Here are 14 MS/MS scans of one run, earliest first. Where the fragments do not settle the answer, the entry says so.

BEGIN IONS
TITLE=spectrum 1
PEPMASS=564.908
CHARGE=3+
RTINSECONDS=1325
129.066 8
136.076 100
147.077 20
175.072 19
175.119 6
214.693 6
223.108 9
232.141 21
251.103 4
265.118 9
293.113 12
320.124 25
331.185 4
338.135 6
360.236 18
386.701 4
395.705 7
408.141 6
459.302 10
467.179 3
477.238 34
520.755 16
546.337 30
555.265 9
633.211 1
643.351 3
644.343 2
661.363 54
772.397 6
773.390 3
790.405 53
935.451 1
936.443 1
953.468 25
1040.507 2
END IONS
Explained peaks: no assignments
Ranking: no reliable match

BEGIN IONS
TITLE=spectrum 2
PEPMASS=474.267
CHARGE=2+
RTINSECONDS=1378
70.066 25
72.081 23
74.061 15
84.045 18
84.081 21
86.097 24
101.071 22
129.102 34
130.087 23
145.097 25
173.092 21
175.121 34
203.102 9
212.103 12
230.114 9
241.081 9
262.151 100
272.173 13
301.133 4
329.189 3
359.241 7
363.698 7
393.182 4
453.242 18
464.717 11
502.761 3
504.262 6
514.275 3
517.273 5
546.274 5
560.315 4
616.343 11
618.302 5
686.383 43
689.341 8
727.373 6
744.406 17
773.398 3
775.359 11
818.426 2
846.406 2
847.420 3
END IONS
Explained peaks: no assignments
Ranking: unassigned

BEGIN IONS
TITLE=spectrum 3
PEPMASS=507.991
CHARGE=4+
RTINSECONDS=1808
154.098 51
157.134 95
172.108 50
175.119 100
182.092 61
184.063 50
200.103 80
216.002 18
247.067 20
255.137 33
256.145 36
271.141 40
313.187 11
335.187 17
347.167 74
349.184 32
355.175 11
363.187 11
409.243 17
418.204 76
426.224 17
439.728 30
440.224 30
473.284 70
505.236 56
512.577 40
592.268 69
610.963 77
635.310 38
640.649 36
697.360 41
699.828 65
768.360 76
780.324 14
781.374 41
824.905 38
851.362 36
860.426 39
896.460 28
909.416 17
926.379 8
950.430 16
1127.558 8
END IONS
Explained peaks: no assignments
Ranking: none found

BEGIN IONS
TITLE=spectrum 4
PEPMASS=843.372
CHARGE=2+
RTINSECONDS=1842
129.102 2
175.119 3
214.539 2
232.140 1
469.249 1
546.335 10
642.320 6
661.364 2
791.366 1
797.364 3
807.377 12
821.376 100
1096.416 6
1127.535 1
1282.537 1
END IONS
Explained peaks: 175.12 = y1
Ranking: {"DYSNDWSLSDTVQR": 0.50}

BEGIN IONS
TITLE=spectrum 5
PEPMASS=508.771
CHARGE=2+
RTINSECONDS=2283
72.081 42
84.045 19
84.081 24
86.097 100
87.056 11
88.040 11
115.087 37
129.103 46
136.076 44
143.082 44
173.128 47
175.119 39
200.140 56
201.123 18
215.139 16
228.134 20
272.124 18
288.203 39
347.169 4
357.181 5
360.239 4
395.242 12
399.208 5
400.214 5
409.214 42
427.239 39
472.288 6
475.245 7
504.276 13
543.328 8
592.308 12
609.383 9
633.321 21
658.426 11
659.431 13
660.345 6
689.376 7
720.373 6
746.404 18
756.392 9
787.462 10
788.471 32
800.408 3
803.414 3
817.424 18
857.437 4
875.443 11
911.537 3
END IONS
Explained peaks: no assignments
Ranking: not identified

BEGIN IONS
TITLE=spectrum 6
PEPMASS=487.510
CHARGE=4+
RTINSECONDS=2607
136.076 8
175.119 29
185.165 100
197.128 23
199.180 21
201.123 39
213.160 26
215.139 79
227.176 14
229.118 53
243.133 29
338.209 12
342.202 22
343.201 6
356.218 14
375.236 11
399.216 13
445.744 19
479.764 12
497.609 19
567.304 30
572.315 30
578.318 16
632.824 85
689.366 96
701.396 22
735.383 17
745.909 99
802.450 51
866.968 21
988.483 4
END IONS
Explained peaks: no assignments
Ranking: unassigned

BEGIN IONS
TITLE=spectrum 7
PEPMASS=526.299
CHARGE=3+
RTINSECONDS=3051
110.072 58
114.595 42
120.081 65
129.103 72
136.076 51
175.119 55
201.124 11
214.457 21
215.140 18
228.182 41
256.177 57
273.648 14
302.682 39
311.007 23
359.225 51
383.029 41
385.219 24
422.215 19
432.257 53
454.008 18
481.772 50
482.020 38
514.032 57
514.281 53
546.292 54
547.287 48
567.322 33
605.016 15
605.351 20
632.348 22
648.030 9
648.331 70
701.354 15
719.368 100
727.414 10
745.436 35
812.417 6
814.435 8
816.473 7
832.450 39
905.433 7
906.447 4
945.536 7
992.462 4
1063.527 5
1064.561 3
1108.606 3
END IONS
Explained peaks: 120.08 = imm(F), 175.12 = y1, 256.18 = y2-18, 385.22 = y3-17, 632.35 = b5, 727.41 = b6-18, 745.44 = b6, 814.44 = y7-18, 832.45 = y7, 945.54 = b8
Ranking: {"FNTVR[Methyl]ITVTEQVR": 0.40}

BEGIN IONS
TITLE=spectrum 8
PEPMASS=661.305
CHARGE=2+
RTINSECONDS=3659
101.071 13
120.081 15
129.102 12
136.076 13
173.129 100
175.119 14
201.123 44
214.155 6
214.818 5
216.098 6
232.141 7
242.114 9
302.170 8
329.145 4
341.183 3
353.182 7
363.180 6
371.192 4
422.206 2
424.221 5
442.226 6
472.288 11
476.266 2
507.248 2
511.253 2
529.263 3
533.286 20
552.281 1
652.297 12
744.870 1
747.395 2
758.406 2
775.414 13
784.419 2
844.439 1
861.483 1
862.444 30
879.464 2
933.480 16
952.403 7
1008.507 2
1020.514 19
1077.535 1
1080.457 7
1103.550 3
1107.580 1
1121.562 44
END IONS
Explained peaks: no assignments
Ranking: no confident match
Several fragments fit a peptide of similar m/z: TVTSASIEGLMGR [z=2] - 175.12 = y1, 201.12 = b2, 232.14 = y2, 302.17 = b3, 363.18 = y3, 476.27 = y4, 533.29 = y5, 775.41 = y7, 862.44 = y8, 933.48 = y9, 1020.51 = y10, 1121.56 = y11

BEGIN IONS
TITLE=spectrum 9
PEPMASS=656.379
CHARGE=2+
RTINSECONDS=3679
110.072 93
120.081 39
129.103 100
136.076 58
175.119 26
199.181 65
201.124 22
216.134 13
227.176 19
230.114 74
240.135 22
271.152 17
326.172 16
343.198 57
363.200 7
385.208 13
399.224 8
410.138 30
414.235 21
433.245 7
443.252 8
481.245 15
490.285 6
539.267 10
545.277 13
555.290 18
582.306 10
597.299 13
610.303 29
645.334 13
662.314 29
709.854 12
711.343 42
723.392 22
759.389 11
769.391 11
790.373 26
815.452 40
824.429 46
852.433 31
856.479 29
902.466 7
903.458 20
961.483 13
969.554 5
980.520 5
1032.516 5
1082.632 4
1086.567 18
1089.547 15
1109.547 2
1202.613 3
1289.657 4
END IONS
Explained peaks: 230.11 = b2, 326.17 = b3-17, 343.20 = b3, 443.25 = y4, 856.48 = y8, 969.55 = y9
Ranking: {"TQLLPTSKPVDL": 0.70}
Further peaks fit a co-eluting peptide: NRPGNALEKEVESIGAHLNAYSTR [z=4] - 175.12 = y1, 271.15 = b2, 363.20 = y3, 539.27 = b5, 597.30 = y5, 610.30 = b6, 711.34 = y6, 723.39 = b7, 824.43 = y7, 852.43 = b8, 961.48 = y8, 1089.55 = y10, 1289.66 = y12

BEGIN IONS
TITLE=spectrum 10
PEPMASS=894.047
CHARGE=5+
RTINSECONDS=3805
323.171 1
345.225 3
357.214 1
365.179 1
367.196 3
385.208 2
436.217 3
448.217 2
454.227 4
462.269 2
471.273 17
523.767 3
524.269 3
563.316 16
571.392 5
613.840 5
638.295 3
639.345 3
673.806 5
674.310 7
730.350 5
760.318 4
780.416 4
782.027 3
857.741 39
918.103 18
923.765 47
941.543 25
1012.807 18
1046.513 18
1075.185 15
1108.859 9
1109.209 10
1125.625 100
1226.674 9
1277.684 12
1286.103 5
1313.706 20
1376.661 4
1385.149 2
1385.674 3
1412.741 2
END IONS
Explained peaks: no assignments
Ranking: no peptide assigned

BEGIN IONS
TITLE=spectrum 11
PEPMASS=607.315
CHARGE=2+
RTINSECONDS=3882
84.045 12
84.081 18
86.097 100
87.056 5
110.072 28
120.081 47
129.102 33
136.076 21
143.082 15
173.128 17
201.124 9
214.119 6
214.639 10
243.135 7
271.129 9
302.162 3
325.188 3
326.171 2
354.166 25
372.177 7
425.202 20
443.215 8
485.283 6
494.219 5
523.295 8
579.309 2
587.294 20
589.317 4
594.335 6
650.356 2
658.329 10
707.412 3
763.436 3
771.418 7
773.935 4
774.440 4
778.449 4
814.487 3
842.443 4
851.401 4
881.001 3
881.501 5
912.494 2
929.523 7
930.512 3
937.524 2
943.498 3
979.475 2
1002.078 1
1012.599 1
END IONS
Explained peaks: no assignments
Ranking: no confident match

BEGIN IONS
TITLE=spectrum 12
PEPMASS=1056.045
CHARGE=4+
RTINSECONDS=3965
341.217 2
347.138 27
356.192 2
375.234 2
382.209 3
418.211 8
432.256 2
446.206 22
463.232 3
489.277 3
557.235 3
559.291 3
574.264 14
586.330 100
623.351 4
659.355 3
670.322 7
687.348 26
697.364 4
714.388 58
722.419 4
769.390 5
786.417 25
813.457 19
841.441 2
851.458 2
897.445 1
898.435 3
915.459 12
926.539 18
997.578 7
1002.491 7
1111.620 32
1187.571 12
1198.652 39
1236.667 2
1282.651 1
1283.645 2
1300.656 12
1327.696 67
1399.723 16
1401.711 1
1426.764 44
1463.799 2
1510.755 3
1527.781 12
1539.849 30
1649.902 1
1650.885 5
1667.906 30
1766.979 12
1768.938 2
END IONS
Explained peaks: no assignments
Ranking: unassigned

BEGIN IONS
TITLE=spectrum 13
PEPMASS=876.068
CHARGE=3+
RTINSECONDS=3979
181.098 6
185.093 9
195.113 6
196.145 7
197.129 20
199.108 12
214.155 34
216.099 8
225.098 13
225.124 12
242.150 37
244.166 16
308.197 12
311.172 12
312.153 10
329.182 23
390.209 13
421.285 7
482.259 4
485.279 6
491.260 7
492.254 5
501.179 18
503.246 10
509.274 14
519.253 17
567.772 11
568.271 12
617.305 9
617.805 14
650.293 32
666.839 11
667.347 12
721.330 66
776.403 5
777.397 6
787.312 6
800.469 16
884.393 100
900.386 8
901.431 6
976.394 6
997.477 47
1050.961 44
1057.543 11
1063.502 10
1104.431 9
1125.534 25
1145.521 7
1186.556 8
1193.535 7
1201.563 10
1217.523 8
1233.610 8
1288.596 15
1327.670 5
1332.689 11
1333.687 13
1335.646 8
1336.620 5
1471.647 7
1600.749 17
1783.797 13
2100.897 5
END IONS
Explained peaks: no assignments
Ranking: none found

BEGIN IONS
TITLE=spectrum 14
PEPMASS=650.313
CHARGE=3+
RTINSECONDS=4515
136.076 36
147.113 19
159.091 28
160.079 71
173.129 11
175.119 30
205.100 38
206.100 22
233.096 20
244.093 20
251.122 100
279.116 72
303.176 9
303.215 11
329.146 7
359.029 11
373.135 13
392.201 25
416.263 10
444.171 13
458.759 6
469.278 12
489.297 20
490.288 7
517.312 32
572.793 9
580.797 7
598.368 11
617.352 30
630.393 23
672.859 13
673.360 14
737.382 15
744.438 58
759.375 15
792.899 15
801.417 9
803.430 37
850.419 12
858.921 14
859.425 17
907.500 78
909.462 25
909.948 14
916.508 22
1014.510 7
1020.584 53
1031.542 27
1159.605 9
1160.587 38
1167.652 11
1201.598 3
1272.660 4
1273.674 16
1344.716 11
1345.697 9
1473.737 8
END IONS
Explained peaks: 147.11 = y1, 159.09 = imm(W), 205.10 = a2, 233.10 = b2, 303.22 = y2, 329.15 = QEA internal, 373.14 = DQE internal, 444.17 = DQEA internal, 458.76 = y6(2+), 489.30 = y3, 617.35 = y4, 803.43 = y5, 916.51 = y6, 1014.51 = y7-17, 1031.54 = y7, 1159.61 = y8
Ranking: {"MTDQEAIQDLWQWRK as its M+1 isotope": 0.75}

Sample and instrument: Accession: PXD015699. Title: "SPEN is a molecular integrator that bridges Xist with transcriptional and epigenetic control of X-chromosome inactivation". The sample originates from Mus musculus. Recorded for this sample: material: nuclear extract; extract: GFP-trap immunoprecipitate. The proteins underwent trypsin digestion. Instrument used: Q Exactive HF-X. Fragmentation used: HCD.